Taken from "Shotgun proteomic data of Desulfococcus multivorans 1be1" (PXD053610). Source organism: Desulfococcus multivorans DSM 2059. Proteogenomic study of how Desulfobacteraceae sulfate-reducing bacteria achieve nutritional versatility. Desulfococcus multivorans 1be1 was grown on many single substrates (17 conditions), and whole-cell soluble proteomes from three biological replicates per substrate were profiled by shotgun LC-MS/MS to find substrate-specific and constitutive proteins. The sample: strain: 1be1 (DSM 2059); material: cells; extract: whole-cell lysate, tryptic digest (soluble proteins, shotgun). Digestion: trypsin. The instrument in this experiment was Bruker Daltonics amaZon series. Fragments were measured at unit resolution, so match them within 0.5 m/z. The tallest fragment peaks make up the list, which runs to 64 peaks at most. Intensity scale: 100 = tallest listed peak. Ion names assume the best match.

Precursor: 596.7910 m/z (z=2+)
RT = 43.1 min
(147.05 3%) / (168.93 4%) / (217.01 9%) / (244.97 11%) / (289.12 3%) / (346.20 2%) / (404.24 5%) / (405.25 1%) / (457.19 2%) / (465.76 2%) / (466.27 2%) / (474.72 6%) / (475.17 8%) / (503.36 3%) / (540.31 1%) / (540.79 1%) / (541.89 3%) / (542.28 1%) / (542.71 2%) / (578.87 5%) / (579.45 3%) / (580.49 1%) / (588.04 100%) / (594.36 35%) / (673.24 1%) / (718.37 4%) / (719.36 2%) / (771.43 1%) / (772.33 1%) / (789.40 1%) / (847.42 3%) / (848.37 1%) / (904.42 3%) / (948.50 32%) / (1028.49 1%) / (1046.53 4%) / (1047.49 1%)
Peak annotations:
precursor-H2O²⁺: 588.04
y9: 948.50
b2: 244.97
a2: 217.01
b4: 475.17
y9²⁺: 474.72
y4: 404.24
y7: 718.37
b10: 1046.53
y3: 289.12
y8: 847.42
y5: 503.36
b8: 904.42
y1: 147.05
b3: 346.20
b4-H2O: 457.19
y7 M+1: 719.36
b7-H2O: 771.43
y8 M+1: 848.37
b10-H2O: 1028.49
b10 M+1: 1047.49
b7: 789.40
y4 M+1: 405.25
First choice: LMTENTVDAAK (confidence 0.99)
Elemental formula: C49H85N13O19S; Calculated mass: 1191.5805 Da; Backbone bonds with an ion: 7 of 10; Protein match: Desulfoferrodoxin (dsmv_0397, S7TP31); Location: 36-46; Protein's organism: Desulfococcus multivorans; Observed mass: 1191.567 Da; Order not fixed by the main ion series: L1-M2, N5-T6